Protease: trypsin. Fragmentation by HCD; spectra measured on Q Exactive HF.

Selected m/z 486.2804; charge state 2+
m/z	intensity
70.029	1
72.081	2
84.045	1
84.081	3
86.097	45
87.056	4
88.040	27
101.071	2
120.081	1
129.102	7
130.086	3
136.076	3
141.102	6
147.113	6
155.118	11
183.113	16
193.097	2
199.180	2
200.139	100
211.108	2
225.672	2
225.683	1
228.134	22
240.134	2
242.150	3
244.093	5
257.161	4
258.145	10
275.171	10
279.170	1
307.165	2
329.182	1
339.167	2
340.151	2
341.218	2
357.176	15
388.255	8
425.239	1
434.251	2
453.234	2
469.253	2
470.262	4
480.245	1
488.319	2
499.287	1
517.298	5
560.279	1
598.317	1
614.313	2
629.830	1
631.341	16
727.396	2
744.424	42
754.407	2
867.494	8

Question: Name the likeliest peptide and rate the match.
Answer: NILNELQK (prob. 0.99)

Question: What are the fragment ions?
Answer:
- y1, 147.113
- y2, 275.171
- y3, 388.255
- y4, 517.298
- y5, 631.341
- y6, 744.424
- b2, 228.134
- b3, 341.218
- y1-18, 129.102
- y1-17, 130.086
- y2-18, 257.161
- y2-17, 258.145
- y4-18, 499.287
- y5-17, 614.313
- y5-18(2+), 307.165
- y6-17, 727.396
- b2-17, 211.108
- a1, 87.056
- a2, 200.139
- int(LQ), 242.150
- int(NE), 244.093
- int(LNE-18), 339.167
- int(LNE), 357.176
- int(ILNE), 470.262
- E-18 immonium, 84.045
- K-17 immonium, 84.081
- L/I immonium, 86.097
- Q immonium, 101.071

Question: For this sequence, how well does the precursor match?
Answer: The expected m/z is 486.2796, making the error +1.5 ppm.